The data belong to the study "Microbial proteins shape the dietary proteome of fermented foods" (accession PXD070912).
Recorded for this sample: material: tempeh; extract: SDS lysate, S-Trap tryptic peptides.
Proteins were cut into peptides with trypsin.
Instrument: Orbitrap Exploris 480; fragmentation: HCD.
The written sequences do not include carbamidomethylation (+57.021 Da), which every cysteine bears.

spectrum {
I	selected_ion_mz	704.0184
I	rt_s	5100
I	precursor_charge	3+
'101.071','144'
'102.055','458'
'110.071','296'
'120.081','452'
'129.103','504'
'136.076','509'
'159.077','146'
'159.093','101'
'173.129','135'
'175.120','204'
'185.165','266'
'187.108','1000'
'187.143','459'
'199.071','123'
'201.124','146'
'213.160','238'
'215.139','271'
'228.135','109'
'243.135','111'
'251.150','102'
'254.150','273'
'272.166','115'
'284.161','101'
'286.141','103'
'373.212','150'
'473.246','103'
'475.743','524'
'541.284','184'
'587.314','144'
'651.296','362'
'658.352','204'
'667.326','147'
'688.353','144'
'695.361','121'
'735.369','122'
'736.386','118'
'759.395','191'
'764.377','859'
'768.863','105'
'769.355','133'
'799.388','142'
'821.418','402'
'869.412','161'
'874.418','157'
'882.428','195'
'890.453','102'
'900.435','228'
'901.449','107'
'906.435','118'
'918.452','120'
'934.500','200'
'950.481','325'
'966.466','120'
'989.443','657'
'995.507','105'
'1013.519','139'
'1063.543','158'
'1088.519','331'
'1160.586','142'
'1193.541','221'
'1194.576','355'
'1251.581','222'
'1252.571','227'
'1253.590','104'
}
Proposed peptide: ESETEKITLEPGDMIHIPA (0.60)
Measured neutral mass: 2109.033 Da
Marked peaks: 187.108 -> y2 | 950.481 -> y9 | 475.743 -> y9^2 | 918.452 -> b8 | 1160.586 -> b10 | 199.071 -> b2-H2O | 799.388 -> b7-H2O | 900.435 -> b8-H2O | 1013.519 -> b9-H2O | 102.055 -> a1 | 890.453 -> a8 | 651.296 -> internal PGDMIH | 110.071 -> H immonium